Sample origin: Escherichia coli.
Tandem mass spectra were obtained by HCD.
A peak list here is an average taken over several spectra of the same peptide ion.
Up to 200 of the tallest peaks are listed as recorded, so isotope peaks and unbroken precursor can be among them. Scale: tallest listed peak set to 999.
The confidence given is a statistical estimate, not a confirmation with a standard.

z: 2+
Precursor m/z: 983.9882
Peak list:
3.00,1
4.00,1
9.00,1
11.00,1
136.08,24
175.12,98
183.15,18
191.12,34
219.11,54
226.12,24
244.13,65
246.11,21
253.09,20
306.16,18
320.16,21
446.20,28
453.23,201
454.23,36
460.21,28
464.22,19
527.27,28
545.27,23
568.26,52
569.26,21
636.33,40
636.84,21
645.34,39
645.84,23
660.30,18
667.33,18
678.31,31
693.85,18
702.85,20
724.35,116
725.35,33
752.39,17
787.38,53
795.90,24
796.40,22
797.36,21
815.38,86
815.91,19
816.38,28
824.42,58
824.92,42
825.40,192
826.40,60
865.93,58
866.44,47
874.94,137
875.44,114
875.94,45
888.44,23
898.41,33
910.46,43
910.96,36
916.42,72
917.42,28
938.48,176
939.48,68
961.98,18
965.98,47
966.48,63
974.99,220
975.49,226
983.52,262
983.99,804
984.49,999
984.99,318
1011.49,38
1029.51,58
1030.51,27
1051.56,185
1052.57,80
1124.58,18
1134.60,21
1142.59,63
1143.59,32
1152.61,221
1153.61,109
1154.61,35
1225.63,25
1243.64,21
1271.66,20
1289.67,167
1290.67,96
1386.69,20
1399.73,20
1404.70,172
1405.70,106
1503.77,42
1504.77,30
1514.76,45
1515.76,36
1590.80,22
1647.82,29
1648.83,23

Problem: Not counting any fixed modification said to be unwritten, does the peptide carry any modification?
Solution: Modifications to report: none.

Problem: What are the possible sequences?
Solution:
1. FATGSVDHTLLTGVDFMR | firm

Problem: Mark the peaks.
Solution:
175.12 → y1
306.16 → y2
453.23 → y3
568.26 → y4
667.33 → y5
724.35 → y6
825.40 → y7
938.48 → y8
1051.56 → y9
1152.61 → y10
1289.67 → y11
645.34 → y11 2+
1404.70 → y12
702.85 → y12 2+
1503.77 → y13
752.39 → y13 2+
1590.80 → y14
795.90 → y14 2+
1647.82 → y15
824.42 → y15 2+
874.94 → y16 2+
910.46 → y17 2+
219.11 → b2
320.16 → b3
464.22 → b5
678.31 → b7
815.38 → b8
916.42 → b9
1029.51 → b10
1142.59 → b11
1243.64 → b12
1399.73 → b14
1514.76 → b15
1134.60 → y10-H2O
1271.66 → y11-H2O
636.33 → y11-H2O 2+
1386.69 → y12-H2O
693.85 → y12-H2O 2+
865.93 → y16-H2O 2+
446.20 → b5-H2O
545.27 → b6-H2O
660.30 → b7-H2O
797.36 → b8-H2O
898.41 → b9-H2O
1011.49 → b10-H2O
1124.58 → b11-H2O
1225.63 → b12-H2O
191.12 → a2
787.38 → a8
888.44 → a9
974.99 → parent-H2O 2+
983.99 → parent 2+
226.12 → internal-GSV-H2O
244.13 → internal-GSV
246.11 → internal-TGS
253.09 → internal-DH
454.23 → y3 iso1
569.26 → y4 iso1
636.84 → y11-H2O 2+ iso1
645.84 → y11 2+ iso1
725.35 → y6 iso1
796.40 → y14 2+ iso1
816.38 → b8 iso1
824.92 → y15 2+ iso1
826.40 → y7 iso1
866.44 → y16-H2O 2+ iso1
875.44 → y16 2+ iso1
875.94 → y16 2+ iso2
910.96 → y17 2+ iso1
917.42 → b9 iso1
939.48 → y8 iso1
975.49 → parent-H2O 2+ iso1
984.49 → parent 2+ iso1
984.99 → parent 2+ iso2
1030.51 → b10 iso1
1052.57 → y9 iso1
1143.59 → b11 iso1
1153.61 → y10 iso1
1154.61 → y10 iso2
1290.67 → y11 iso1
1405.70 → y12 iso1
1504.77 → y13 iso1
1515.76 → b15 iso1
1648.83 → y15 iso1

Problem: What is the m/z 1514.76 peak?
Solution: Identity of m/z 1514.76: b15 - the first 15 residues (FATGSVDHTLLTGVD), charge 1+.

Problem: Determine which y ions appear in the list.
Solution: y1, y2, y3, y4, y5, y6, y7, y8, y9, y10, y11, y12, y13, y14, y15, y16 and y17.